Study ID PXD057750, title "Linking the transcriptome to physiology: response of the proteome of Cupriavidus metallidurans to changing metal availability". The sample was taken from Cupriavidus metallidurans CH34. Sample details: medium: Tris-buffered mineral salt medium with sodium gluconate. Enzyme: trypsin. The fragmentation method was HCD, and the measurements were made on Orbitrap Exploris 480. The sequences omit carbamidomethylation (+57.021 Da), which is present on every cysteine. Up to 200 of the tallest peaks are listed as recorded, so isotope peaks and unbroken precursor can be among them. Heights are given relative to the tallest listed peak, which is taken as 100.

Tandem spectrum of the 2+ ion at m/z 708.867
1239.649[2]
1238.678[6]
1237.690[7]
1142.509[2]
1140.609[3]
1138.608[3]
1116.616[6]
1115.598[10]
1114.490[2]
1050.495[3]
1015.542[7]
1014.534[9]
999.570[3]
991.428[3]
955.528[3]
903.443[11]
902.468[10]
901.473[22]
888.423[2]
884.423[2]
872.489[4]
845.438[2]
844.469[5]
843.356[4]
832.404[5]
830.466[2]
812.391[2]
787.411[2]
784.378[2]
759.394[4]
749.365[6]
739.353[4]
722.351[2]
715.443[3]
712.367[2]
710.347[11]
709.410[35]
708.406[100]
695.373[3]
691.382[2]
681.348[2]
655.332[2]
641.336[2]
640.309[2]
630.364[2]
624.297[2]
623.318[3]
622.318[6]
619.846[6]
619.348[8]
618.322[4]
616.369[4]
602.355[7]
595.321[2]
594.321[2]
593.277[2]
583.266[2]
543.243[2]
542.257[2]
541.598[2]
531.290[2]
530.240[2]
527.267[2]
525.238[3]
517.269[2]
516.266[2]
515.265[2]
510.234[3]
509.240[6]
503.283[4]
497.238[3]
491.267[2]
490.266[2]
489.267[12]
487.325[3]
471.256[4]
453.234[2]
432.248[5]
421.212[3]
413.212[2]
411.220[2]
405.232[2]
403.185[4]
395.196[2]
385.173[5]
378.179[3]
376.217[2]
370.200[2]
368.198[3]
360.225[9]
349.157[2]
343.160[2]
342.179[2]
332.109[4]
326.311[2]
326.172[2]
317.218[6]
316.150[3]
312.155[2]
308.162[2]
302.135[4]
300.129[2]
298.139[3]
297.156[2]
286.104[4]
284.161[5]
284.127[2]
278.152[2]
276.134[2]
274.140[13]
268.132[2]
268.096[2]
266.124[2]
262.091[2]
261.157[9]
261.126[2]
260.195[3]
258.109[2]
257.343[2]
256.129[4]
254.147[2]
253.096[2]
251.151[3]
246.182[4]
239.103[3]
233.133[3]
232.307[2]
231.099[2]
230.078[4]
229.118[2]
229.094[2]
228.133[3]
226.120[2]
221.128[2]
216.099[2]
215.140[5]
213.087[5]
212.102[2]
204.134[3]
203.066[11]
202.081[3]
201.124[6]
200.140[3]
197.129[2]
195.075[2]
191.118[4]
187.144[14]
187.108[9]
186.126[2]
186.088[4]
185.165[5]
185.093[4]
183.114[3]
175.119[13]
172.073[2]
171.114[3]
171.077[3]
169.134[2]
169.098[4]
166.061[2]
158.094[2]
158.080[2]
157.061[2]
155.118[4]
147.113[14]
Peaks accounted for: [(147.113, "y1 +K"), (204.134, "y2 +G"), (261.157, "y3 +G"), (360.225, "y4 +V"), (489.267, "y5 +E"), (602.355, "y6 +I"), (844.469, "y9 +GNA"), (901.473, "y10 +G"), (1115.598, "y12 +TL"), (203.066, "b2 +SN[Deamidated]"), (302.135, "b3 +V"), (403.185, "b4 +T"), (186.126, "y2-H2O"), (187.108, "y2-NH3"), (471.256, "y5-H2O"), (284.127, "b3-H2O"), (385.173, "b4-H2O"), (274.140, "a3"), (228.133, "LGG internal"), (229.094, "GGN internal"), (298.139, "N[Deamidated]VT-H2O internal"), (300.129, "GGNA internal"), (316.150, "N[Deamidated]VT internal"), (342.179, "LGGN internal"), (343.160, "EVGG internal"), (490.266, "y5 13C"), (902.468, "y10 13C")]
Leading candidate: SN[Deamidated]VTLGGNAIEVGGK
Confidence: almost certain
Alternatives: none
Calculated monoisotopic mass: 1415.7256 Da
Matched intensity: 23%
Backbone bonds with an ion: 11 of 14
Source protein: Thiol peroxidase (tpx, Q1LIT6)
Taxon: Cupriavidus metallidurans
Measured neutral mass: 1415.719 Da